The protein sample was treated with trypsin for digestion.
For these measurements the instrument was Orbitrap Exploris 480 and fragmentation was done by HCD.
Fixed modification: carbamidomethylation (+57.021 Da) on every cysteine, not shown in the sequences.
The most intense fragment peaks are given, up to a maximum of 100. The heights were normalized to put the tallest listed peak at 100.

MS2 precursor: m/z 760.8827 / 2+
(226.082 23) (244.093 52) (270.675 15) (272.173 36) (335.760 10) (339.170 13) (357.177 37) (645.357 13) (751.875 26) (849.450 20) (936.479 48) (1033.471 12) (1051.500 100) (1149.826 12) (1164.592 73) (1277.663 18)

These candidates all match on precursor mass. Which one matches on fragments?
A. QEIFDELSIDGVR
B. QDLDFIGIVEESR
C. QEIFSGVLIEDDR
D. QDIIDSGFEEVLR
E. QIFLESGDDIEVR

The answer is D. A count of matched b and y ions gives 0 for A, 4 for B, 0 for C, 8 for D and 0 for E.

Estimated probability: 99%
Peak labels: 1051.500 y9, 1164.592 y10, 244.093 b2, 936.479 y8, 357.177 b3, 751.875 parent-H2O²⁺, 226.082 b2-H2O, 849.450 y7, 1277.663 y11, 339.170 b3-H2O, 645.357 y5